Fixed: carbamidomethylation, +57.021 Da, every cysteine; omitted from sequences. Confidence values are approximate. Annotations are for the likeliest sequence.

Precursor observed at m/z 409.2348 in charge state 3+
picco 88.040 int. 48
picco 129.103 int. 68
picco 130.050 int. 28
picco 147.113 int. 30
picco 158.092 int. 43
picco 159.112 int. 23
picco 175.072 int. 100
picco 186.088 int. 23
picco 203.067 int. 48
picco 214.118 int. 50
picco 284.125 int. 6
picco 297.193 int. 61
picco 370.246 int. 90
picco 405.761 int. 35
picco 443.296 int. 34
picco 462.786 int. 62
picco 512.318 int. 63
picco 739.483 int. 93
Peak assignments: a2+ at 175.072 | y7+ at 739.483 | y7++ at 370.246 | y1-H2O+ at 129.103 | y10++ at 512.318 | y9++ at 462.786 | int(PAK) at 297.193 | int(VN) at 214.118 | b2+ at 203.067 | a1+ at 88.040 | int(NA-CO) at 158.092 | y8++ at 405.761 | y4+ at 443.296 | y1+ at 147.113 | int(NA) at 186.088 | b3-H2O+ at 284.125
Sequence: DSVNAPAKPAKK [99%]
Monoisotopic mass: 1224.6826 Da; Bond coverage: 6 of 11; Protein match: DNA-binding protein HU-alpha (hupA, Q88C70); Organism: Pseudomonas putida; Neutral mass: 1224.683 Da; Residues whose order the peaks leave open: D1-S2, P6-K8, P9-K11

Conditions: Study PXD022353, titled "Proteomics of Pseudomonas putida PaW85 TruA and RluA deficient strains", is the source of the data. Sample: Pseudomonas putida KT2440. Experimental condition: strain: PaW85 (KT2440 isogenic); material: whole cells; genotype: wild type; medium: M9 glucose + casamino acids; time: mid-log phase. Digest: trypsin. MS instrument: LTQ Orbitrap XL.